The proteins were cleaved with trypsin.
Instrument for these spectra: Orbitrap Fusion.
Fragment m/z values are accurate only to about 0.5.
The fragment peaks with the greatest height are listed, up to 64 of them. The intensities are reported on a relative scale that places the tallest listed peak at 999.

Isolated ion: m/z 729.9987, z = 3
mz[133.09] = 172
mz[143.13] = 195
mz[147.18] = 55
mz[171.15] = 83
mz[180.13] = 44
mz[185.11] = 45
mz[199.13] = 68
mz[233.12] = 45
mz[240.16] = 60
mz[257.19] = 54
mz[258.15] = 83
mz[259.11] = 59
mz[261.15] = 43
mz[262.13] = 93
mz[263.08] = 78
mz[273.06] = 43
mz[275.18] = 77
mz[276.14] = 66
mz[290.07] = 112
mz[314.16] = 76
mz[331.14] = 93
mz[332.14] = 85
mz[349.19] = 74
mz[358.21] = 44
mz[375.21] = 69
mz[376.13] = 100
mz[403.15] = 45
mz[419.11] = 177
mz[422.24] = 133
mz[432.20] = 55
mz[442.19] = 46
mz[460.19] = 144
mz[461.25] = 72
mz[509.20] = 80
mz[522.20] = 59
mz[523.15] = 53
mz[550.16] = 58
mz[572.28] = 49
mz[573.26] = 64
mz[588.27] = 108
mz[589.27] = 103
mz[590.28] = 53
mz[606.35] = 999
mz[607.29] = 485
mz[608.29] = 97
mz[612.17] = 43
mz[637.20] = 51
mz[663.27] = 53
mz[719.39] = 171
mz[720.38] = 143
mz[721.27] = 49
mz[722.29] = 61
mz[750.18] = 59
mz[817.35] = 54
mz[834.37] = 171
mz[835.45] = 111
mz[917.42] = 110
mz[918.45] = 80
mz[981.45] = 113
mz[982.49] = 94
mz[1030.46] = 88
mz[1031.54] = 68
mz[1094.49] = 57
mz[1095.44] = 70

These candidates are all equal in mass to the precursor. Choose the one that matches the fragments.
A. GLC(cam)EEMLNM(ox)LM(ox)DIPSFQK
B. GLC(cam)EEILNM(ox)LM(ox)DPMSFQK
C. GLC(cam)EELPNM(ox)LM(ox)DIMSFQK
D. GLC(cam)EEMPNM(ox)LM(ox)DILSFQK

A

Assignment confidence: strong
Also possible: GLC(cam)EEM(ox)LNMLM(ox)DIPSFQK (very weak)
Assignments under the best match: 143.13 -> a2, 147.18 -> y1, 171.15 -> b2, 257.19 -> y2-H2O, 258.15 -> y2-NH3, 275.18 -> y2, 331.14 -> b3, 422.24 -> y3, 432.20 -> a4, 442.19 -> b4-H2O, 460.19 -> b4, 509.20 -> y4, 588.27 -> y5-H2O, 606.35 -> y5, 607.29 -> y5 M+1, 719.39 -> y6, 834.37 -> y7, 835.45 -> y7 M+1, 981.45 -> y8